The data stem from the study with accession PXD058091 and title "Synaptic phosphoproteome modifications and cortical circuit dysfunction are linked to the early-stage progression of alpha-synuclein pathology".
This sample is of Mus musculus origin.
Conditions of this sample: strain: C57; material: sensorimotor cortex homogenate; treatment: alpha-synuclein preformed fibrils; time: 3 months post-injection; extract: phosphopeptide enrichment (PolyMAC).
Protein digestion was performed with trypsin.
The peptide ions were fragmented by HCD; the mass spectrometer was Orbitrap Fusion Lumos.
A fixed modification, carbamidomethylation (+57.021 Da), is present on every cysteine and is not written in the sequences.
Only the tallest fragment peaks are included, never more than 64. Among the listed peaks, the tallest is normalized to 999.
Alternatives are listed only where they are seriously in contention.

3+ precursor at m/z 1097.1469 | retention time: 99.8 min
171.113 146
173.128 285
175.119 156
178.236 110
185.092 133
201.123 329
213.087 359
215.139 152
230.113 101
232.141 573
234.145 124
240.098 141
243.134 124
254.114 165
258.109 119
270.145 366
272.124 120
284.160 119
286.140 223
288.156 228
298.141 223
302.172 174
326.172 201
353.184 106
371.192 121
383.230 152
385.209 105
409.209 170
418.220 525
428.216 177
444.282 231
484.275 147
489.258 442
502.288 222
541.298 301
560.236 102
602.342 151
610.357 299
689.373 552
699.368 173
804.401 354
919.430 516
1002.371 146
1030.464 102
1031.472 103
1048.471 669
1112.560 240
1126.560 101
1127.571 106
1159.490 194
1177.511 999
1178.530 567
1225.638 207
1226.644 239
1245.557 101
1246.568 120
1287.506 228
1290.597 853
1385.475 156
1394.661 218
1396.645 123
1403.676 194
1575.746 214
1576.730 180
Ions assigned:
* 175.119 = y1
* 232.141 = y2
* 418.220 = y3
* 489.258 = y4
* 602.342 = y5
* 689.373 = y6
* 804.401 = y7
* 919.430 = y8
* 1048.471 = y9
* 1177.511 = y10
* 1290.597 = y11
* 1403.676 = y12
* 1031.472 = y18^2+
* 201.123 = b2
* 288.156 = b3
* 502.288 = b5
* 1030.464 = y9-H2O
* 270.145 = b3-H2O
* 383.230 = b4-H2O
* 484.275 = b5-H2O
* 1245.557 = b12-H3PO4
* 173.128 = a2
* 171.113 = int(LG)
* 215.139 = int(IT)
* 243.134 = int(EL)
* 284.160 = int(SIT-H2O)
* 286.140 = int(LGD)
* 298.141 = int(PEA)
* 302.172 = int(SIT)
* 560.236 = int(PEAFD)
* 1246.568 = b12-H3PO4 M+1
Best hit: SLSITPEAFDS[+79.9663]DEELGDILEEDDSLAWGR - 0.70; alternatively SLSIT[+79.9663]PEAFDSDEELGDILEEDDSLAWGR - 0.25
Protein match: Protein bassoon (Bsn, O88737)